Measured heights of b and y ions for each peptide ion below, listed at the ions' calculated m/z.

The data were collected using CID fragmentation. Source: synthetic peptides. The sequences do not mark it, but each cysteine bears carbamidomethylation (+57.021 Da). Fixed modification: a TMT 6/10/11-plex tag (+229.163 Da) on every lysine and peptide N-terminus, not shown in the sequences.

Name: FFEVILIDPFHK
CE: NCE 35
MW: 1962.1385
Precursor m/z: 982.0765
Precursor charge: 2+
376.2757 18 <y_1>, 377.2386 7 <b_1>, 493.2870 1 <y_6 2+>
513.3347 9 <y_2>, 524.3070 5 <b_2>, 653.3496 24 <b_3>
660.4031 3 <y_3>, 752.4180 28 <b_4>, 757.4558 100 <y_4>
793.9608 3 <y_11 2+>, 865.5021 45 <b_5>, 872.4828 15 <y_5>
1091.6703 17 <b_7>, 1098.6509 12 <y_7>, 1206.6971 54 <b_8>
1211.7350 10 <y_8>, 1310.8033 5 <y_9>, 1439.8459 2 <y_10>
1586.9144 3 <y_11>, 1587.8773 5 <b_11>

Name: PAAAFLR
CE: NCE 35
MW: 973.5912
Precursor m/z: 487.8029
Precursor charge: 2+
175.1190 30 <y_1>, 253.6579 1 <y_4 2+>, 288.2030 3 <y_2>
289.1765 1 <y_5 2+>, 327.2230 1 <b_1>, 398.2601 24 <b_2>
435.2714 5 <y_3>, 469.2972 94 <b_3>, 506.3085 9 <y_4>
540.3343 48 <b_4>, 577.3456 13 <y_5>, 648.3828 14 <y_6>
687.4027 100 <b_5>, 800.4868 52 <b_6>

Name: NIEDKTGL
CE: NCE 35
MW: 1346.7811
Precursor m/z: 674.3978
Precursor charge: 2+
344.2131 25 <b_1>, 457.2972 14 <b_2>, 529.8160 25 <b_5 2+>
580.3398 26 <b_6 2+>, 586.3398 24 <b_3>, 608.8505 29 <b_7 2+>
647.4290 99 <y_4>, 701.3668 100 <b_4>, 762.4559 20 <y_5>
891.4985 25 <y_6>, 1004.5825 18 <y_7>

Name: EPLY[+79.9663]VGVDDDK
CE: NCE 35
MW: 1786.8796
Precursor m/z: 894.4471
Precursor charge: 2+
359.2128 67 <b_1>, 376.2757 100 <y_1>, 456.2656 19 <b_2>
491.3027 48 <y_2>, 569.3496 11 <b_3>, 606.3297 40 <y_3>
610.2759 2 <y_8 2+>, 666.8179 3 <y_9 2+>, 715.3443 18 <y_10 2+>
721.3566 14 <y_4>, 812.3793 26 <b_4>, 820.4250 11 <y_5>
877.4465 49 <y_6>, 911.4477 17 <b_5>, 968.4692 5 <b_6>
976.5148 24 <y_7>, 1067.5376 11 <b_7>, 1182.5646 39 <b_8>
1219.5446 10 <y_8>, 1297.5914 37 <b_9>, 1332.6285 30 <y_9>
1412.6184 60 <b_10>, 1429.6814 85 <y_10>

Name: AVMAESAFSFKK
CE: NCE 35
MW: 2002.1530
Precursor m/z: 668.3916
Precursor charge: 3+
301.2073 28 <b_1>, 367.2704 8 <y_2 2+>, 376.2757 54 <y_1>
400.2757 44 <b_2>, 440.8047 15 <y_3 2+>, 484.3207 41 <y_4 2+>
531.3162 33 <b_3>, 557.8549 46 <y_5 2+>, 593.3734 15 <y_6 2+>
602.3533 26 <b_4>, 636.8895 77 <y_7 2+>, 701.4108 21 <y_8 2+>
731.3959 36 <b_5>, 733.5336 21 <y_2>, 736.9293 38 <y_9 2+>
802.4495 100 <y_10 2+>, 814.4495 59 <b_11 2+>, 818.4280 21 <b_6>
851.9838 90 <y_11 2+>, 880.6021 21 <y_3>, 889.4651 26 <b_7>
967.6341 31 <y_4>, 1036.5334 13 <b_8>, 1114.7025 13 <y_5>
1123.5656 5 <b_9>, 1185.7396 5 <y_6>, 1272.7716 8 <y_7>
1401.8142 3 <y_8>, 1472.8513 5 <y_9>

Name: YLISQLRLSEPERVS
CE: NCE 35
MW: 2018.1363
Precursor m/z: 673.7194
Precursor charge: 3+
361.2194 14 <y_3>, 393.2336 14 <b_1>, 506.3176 21 <b_2>
536.7909 12 <y_9 2+>, 552.3423 20 <b_7 2+>, 587.3148 75 <y_5>
593.3329 12 <y_10 2+>, 608.8844 9 <b_8 2+>, 619.4017 29 <b_3>
652.4004 14 <b_9 2+>, 657.3622 4 <y_11 2+>, 700.8782 7 <y_12 2+>
706.4337 9 <b_4>, 716.3574 7 <y_6>, 716.9217 100 <b_10 2+>
757.4203 14 <y_13 2+>, 765.4481 7 <b_11 2+>, 803.3893 21 <y_7>
813.9623 36 <y_14 2+>, 829.9694 91 <b_12 2+>, 834.4922 21 <b_5>
916.4734 21 <y_8>, 947.5764 7 <b_6>

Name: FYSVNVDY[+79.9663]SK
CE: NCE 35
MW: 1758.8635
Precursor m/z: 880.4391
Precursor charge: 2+
376.2757 9 <y_1>, 377.2386 11 <b_1>, 463.3078 3 <y_2>
540.3019 14 <b_2>, 610.7917 1 <y_8 2+>, 627.3340 13 <b_3>
692.3234 1 <y_9 2+>, 706.3374 30 <y_3>, 726.4024 14 <b_4>
821.3644 14 <y_4>, 840.4453 100 <b_5>, 920.4328 7 <y_5>
939.5137 9 <b_6>, 1034.4757 22 <y_6>, 1054.5406 36 <b_7>
1133.5441 8 <y_7>, 1220.5762 14 <y_8>, 1297.5703 3 <b_8>
1383.6395 7 <y_9>, 1384.6024 6 <b_9>

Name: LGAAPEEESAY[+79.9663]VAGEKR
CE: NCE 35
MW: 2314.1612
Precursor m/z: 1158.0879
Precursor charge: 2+
343.2543 9 <b_1>, 400.2757 22 <b_2>, 471.3128 63 <b_3>
532.3768 50 <y_2>, 542.3500 100 <b_4>, 601.8102 3 <y_8 2+>
639.4027 3 <b_5>, 661.4194 2 <y_3>, 709.8475 5 <y_10 2+>
718.4409 38 <y_4>, 768.4453 36 <b_6>, 789.4780 42 <y_5>
838.8901 18 <y_12 2+>, 887.4165 5 <y_13 2+>, 888.5464 36 <y_6>
897.4879 55 <b_7>, 922.9351 18 <y_14 2+>, 958.4536 9 <y_15 2+>
986.9644 52 <y_16 2+>, 1026.5305 66 <b_8>, 1071.0320 44 <b_16 2+>
1113.5625 31 <b_9>, 1131.5760 27 <y_7>, 1184.5996 22 <b_10>
1202.6132 5 <y_8>, 1289.6453 40 <y_9>, 1418.6879 15 <y_10>
1427.6293 12 <b_11>, 1526.6978 21 <b_12>, 1547.7305 16 <y_11>
1597.7349 27 <b_13>, 1654.7563 5 <b_14>, 1676.7731 26 <y_12>
1773.8258 71 <y_13>, 1783.7990 43 <b_15>, 1844.8629 15 <y_14>
1915.9000 2 <y_15>, 1972.9215 5 <y_16>